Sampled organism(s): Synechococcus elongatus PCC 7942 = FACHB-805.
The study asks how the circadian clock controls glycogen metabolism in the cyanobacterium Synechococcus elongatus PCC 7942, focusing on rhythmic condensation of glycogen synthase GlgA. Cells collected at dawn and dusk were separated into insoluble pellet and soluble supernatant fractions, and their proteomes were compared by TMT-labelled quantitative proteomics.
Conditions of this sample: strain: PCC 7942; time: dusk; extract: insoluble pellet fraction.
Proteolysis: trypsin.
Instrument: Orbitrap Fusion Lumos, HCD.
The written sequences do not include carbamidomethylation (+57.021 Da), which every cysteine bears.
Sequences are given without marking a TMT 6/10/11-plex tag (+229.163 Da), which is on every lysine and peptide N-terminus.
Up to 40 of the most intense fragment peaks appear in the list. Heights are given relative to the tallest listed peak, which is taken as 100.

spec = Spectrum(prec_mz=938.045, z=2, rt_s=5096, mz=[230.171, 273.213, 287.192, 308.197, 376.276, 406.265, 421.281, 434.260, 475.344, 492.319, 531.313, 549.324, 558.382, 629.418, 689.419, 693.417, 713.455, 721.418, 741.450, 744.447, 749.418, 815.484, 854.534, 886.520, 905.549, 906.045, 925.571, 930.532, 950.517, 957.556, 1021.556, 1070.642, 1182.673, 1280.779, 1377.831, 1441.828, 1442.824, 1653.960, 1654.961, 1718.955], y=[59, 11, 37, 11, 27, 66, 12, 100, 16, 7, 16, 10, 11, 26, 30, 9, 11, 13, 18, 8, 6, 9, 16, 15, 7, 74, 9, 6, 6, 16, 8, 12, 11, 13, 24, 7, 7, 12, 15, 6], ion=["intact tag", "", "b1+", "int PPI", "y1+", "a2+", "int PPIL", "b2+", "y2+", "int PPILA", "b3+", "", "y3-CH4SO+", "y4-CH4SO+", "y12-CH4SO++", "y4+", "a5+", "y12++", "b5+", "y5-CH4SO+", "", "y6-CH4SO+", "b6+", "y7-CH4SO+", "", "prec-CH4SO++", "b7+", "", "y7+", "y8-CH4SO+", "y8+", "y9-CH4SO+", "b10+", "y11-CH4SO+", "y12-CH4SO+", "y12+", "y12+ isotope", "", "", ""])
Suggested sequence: GFPPILAAADAM(+15.99)VK, 60%; alternatively GFPPIIAAADAM(+15.99)VK, 35%
I/L variants: identical fragment masses.
Observed mass: 1874.075 Da